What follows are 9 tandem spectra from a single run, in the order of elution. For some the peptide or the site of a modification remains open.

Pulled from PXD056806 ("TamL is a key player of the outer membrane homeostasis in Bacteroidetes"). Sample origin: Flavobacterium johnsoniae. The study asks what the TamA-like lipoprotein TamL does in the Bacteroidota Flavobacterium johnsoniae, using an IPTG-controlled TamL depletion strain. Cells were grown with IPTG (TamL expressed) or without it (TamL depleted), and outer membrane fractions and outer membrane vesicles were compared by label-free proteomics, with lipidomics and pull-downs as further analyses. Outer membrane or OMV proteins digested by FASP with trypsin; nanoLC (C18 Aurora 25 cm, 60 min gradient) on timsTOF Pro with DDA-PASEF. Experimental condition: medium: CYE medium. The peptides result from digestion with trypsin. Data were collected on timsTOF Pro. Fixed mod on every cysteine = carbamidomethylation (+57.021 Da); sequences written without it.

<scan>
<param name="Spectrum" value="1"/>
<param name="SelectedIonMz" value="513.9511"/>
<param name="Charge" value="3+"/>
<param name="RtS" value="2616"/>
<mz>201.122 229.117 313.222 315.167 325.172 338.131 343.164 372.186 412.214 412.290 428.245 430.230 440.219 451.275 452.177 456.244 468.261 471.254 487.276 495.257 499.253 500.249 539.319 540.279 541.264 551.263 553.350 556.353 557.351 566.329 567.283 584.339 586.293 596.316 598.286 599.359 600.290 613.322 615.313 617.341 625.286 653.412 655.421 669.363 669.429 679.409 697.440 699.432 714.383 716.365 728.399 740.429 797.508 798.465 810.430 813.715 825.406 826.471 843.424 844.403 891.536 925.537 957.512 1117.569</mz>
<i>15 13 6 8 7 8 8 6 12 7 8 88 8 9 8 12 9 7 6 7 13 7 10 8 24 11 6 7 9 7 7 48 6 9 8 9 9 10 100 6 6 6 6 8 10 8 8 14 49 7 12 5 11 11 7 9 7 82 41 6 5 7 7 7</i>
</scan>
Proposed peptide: LKAGDVLEVGQPEGK
Probability correct: 0.90
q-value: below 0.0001
Peak assignments:
615.313 y6
430.230 y4
826.471 b8
714.383 y7
584.339 b6
843.424 y8
541.264 y5-NH3
201.122 int(EV-CO)
229.117 int(EV)
412.214 y4-H2O
679.409 b7-H2O
540.279 y5-H2O
598.286 y6-NH3
315.167 y3-H2O
343.164 int(AGDV)
825.406 y8-H2O
566.329 b6-H2O
925.537 b9
313.222 b3
372.186 int(KAGD)

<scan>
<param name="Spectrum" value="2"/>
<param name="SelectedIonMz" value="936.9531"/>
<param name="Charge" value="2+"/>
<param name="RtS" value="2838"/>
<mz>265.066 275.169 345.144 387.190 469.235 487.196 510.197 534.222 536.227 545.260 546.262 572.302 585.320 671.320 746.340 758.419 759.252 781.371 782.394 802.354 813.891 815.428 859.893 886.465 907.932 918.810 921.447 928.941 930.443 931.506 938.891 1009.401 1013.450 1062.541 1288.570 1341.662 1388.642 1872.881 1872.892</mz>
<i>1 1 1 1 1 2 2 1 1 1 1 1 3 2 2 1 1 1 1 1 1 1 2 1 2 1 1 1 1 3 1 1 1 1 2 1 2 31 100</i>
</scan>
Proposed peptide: DEIKVNETYYNSIER
Probability correct: 0.60
Competing matches: another sequence or form [0.40]
Peak assignments:
1872.892 precursor
585.320 b5
1288.570 y10
781.371 y6
469.235 b4-NH3

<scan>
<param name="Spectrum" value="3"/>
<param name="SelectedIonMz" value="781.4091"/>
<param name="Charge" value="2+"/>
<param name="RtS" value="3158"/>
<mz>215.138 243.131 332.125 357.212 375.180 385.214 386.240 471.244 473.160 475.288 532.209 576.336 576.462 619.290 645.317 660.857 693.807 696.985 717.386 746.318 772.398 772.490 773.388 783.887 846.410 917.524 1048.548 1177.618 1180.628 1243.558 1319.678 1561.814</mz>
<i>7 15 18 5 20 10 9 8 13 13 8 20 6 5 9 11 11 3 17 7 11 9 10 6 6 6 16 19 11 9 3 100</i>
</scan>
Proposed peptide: EIAAEMELVTAEKK
Probability correct: 0.90
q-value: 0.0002 | Protein match: tRNA-specific 2-thiouridylase MnmA (mnmA, A5FHA9)
Peak assignments:
1561.814 precursor
576.336 y5
1177.618 y10
243.131 b2
475.288 y4
772.398 precursor-H2O^2
385.214 b4
386.240 y3-H2O
215.138 a2
917.524 y8
357.212 a4
1319.678 y12

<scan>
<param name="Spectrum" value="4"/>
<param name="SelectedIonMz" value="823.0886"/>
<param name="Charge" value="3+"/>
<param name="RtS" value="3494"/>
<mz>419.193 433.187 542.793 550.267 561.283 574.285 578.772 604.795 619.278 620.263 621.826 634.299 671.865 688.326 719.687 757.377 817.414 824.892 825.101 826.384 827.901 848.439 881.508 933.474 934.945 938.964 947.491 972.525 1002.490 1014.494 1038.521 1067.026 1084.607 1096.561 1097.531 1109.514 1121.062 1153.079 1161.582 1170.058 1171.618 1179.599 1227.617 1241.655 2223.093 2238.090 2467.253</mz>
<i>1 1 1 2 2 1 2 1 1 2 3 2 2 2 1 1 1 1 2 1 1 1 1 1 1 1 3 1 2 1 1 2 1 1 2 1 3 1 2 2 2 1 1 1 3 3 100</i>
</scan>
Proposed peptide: KTSQENPNDIVSAYKDNVAFVK
Probability correct: 0.90
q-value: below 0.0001 | Protein match: Phosphoribosylformylglycinamidine synthase (purL, A0A1J7BM76)
Peak assignments:
2467.253 precursor
2238.090 y20
947.491 y17^2
688.326 b6
1002.490 b18^2
1241.655 y11
817.414 precursor-NH3^3
574.285 b5
604.795 b11-H2O^2

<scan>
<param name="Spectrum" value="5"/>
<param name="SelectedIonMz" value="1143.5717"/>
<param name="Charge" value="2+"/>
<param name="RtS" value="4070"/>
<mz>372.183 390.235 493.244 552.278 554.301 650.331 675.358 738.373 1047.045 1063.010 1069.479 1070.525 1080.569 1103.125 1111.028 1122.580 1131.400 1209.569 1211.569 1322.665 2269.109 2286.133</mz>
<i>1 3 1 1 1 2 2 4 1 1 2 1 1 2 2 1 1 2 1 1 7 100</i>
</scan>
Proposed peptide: GHLDNISNNMLIGAVNAYNQK
Probability correct: 0.90
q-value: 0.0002 | Protein match: Aconitate hydratase A (SAMN05444388_11334, A0A1M5U8C6)
Peak assignments:
1209.569 b11
650.331 b6
552.278 y4
1322.665 b12
1070.525 b20^2

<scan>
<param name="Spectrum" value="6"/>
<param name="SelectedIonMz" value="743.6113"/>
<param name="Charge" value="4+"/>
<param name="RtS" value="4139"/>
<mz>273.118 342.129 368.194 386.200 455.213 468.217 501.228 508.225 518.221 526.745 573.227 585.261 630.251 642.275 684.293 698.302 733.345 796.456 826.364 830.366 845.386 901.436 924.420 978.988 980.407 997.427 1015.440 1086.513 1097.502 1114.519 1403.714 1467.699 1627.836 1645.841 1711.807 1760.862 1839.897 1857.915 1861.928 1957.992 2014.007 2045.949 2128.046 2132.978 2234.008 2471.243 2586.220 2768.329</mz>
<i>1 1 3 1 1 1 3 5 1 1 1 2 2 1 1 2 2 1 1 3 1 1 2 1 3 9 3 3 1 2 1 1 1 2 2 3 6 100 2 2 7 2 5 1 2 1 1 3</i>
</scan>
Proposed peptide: GQSIDTNQNGVPDELESYLDKTYEKK
Probability correct: 0.90
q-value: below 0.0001
Peak assignments:
1857.915 y15
997.427 b10-H2O
2014.007 y17
1839.897 y15-H2O
2128.046 y18
1015.440 b10
2768.329 y24-H2O
368.194 b4-H2O
1086.513 a11
1760.862 y14
501.228 b5
585.261 b6-NH3
1645.841 y13
698.302 b7-H2O
1114.519 b11
1403.714 y11
2471.243 y21
273.118 b3
455.213 int(PDEL)
978.988 y16^2
342.129 int(PDE)
1097.502 b11-NH3
386.200 b4
796.456 y6
826.364 b8-H2O
1627.836 y13-H2O
2586.220 y22

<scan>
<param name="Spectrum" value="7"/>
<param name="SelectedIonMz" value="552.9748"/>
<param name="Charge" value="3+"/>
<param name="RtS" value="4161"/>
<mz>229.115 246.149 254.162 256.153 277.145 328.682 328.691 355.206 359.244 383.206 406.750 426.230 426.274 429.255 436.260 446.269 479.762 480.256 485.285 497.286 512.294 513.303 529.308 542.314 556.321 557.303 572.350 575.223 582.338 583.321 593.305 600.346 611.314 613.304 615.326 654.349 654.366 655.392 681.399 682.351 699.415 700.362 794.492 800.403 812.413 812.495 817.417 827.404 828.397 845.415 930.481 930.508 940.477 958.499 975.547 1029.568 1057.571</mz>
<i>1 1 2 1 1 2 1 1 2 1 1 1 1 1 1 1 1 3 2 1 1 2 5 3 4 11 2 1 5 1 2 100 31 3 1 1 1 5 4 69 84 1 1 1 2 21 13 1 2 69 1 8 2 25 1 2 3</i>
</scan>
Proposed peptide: unassigned

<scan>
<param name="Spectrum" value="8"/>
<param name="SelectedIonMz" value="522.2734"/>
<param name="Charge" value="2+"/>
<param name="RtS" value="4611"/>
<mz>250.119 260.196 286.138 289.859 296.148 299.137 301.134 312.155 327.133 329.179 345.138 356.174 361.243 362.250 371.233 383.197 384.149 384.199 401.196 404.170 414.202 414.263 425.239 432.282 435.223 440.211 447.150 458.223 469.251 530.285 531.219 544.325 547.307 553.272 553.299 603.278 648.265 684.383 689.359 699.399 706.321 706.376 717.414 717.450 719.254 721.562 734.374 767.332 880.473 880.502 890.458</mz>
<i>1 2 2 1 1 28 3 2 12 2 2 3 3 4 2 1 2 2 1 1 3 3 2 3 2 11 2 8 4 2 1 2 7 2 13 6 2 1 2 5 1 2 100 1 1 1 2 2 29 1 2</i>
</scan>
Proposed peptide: DPNGTLDALK
Probability correct: 0.60
Competing matches: another sequence or form [0.40]
Peak assignments:
717.414 y7
299.137 a3
327.133 b3
699.399 y7-H2O
384.149 b4
260.196 y2
767.332 b8-NH3

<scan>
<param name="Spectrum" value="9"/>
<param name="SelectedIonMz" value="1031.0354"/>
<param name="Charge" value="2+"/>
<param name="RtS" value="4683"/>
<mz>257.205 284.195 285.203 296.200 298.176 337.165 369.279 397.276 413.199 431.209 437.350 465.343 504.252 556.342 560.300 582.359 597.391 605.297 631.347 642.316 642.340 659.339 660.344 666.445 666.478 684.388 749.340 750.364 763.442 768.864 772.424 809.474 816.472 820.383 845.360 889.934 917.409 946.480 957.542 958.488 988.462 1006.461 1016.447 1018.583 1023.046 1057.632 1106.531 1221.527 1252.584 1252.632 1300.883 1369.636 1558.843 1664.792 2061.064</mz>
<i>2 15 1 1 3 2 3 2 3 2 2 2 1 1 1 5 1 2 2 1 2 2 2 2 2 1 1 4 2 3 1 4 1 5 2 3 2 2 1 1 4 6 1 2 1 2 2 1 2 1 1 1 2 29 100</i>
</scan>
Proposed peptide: LGLLPSLDFVADASGTHYGK
Probability correct: 0.90
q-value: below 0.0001 | Protein match: Efflux transporter, outer membrane factor (OMF) lipoprotein, NodT family (SAMN05444388_104346, A0A1M5MXX9)
Peak assignments:
1664.792 y16
284.195 b3
1006.461 y10
820.383 y8
809.474 b8
988.462 y10-H2O
298.176 int(LPS)
413.199 int(PSLD)
397.276 b4
605.297 y5
659.339 int(PSLDFV)
1252.584 y12
917.409 y9-H2O
749.340 y7
504.252 y4